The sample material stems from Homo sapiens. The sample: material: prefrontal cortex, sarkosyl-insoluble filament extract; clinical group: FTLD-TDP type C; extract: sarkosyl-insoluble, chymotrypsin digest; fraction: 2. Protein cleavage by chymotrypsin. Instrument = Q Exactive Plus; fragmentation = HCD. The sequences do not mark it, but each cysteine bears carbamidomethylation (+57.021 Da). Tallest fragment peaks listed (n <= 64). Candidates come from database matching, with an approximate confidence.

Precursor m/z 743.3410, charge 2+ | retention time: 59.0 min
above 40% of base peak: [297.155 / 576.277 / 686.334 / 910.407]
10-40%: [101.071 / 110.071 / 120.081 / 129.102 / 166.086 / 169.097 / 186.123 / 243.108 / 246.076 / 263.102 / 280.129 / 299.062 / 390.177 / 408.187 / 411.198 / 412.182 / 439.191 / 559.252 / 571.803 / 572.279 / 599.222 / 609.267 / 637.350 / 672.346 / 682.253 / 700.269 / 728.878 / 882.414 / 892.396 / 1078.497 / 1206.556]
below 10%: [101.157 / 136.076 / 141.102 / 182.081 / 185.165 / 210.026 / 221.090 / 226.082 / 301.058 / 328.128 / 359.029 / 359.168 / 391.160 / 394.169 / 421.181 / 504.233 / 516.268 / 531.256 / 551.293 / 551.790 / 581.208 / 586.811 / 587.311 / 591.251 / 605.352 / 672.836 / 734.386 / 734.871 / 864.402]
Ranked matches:
1) EATHCTPLPAQNF (99%)
Mods: only the fixed ones; Calculated mass: 1484.6718 Da; Bond coverage: 8 of 12; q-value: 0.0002; From protein: Phosphatidylserine lipase ABHD16A (ABHD16A, O95870); Protein's organism: Homo sapiens; Precursor neutral mass: 1484.667 Da; Stretches of unproven order: E1-H4, P7-L8
Peaks accounted for:
m/z 101.071: imm(Q)
m/z 110.071: imm(H)
m/z 120.081: imm(F)
m/z 141.102: PA-CO internal
m/z 166.086: y1
m/z 169.097: PA internal
m/z 243.108: QN internal
m/z 263.102: y2-NH3
m/z 280.129: y2
m/z 297.155: PAQ internal
m/z 390.177: y3-H2O
m/z 391.160: y3-NH3
m/z 408.187: y3
m/z 411.198: a4
m/z 421.181: b4-H2O
m/z 439.191: b4
m/z 504.233: b9++
m/z 559.252: y5-NH3
m/z 576.277: y5
m/z 581.208: b5-H2O
m/z 599.222: b5
m/z 682.253: b6-H2O
m/z 700.269: b6
m/z 882.414: a8
m/z 892.396: b8-H2O
m/z 910.407: b8
m/z 1078.497: b10
m/z 1206.556: b11